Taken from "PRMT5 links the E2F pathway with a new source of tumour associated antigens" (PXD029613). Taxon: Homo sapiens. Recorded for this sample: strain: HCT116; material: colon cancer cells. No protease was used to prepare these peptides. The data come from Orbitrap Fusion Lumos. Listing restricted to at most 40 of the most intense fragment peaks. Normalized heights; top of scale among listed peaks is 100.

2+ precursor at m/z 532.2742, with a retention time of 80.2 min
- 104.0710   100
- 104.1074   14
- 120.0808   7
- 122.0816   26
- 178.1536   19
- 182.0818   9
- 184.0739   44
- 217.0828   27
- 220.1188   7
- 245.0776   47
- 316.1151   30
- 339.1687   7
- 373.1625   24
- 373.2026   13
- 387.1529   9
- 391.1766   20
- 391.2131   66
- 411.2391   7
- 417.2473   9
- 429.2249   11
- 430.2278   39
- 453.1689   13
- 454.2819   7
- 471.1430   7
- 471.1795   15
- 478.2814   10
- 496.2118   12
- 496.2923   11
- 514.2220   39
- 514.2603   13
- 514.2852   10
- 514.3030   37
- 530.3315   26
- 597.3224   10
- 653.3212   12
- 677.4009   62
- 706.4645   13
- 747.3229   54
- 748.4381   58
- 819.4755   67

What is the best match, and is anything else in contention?
  DEAAFLERL (prob. 0.99)

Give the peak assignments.
- y3, 417.2473
- y4, 530.3315
- y5, 677.4009
- y6, 748.4381
- y7, 819.4755
- b2, 245.0776
- b3, 316.1151
- b4, 387.1529
- a2, 217.0828
- immonium F, 120.0808